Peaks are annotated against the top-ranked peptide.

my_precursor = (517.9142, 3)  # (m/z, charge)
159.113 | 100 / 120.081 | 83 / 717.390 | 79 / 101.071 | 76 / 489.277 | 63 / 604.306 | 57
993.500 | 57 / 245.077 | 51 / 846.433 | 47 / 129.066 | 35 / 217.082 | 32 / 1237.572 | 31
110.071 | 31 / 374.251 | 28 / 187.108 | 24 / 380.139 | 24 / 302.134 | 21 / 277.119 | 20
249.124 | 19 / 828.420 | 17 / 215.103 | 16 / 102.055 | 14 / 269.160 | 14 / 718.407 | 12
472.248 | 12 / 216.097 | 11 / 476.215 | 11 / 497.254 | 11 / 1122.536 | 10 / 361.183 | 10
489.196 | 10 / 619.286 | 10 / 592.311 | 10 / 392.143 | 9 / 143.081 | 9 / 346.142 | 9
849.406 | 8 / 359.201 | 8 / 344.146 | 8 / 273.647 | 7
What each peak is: a2+ at 101.071; imm. E at 102.055; imm. F at 120.081; b2+ at 129.066; int SV-CO at 159.113; int SV at 187.108; int VD at 215.103; b3+ at 216.097; int DE-CO at 217.082; int DE at 245.077; int EF-CO at 249.124; int EF at 277.119; int SVD at 302.134; int VDE at 344.146; y6++ at 359.201; y3+ at 374.251; int DEF at 392.143; y4-NH3+ at 472.248; y4+ at 489.277; y8++ at 497.254; y5+ at 604.306; y10++ at 619.286; y6+ at 717.390; y7-H2O+ at 828.420; y7+ at 846.433; y8+ at 993.500; y9+ at 1122.536; y10+ at 1237.572
Rank 1: GASVDEFELDDRAK (99%)
PTMs: none | Formula: C65H102N18O26 | Calculated monoisotopic mass: 1550.7213 Da | Source protein: Lysine biosynthesis protein LysX (lysX, A0A558G954) | Position in protein: 207-220 | Neutral mass: 1550.721 Da

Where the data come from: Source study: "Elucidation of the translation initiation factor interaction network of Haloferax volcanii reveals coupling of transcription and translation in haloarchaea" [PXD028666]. Sample origin: Haloferax volcanii. The sample: material: cytoplasmic extract, nickel affinity eluate; extract: His6-tag co-affinity isolation, tryptic digest. The protein sample was treated with trypsin for digestion. Mass spectrometer: LTQ Orbitrap Velos. Fragmentation method: HCD.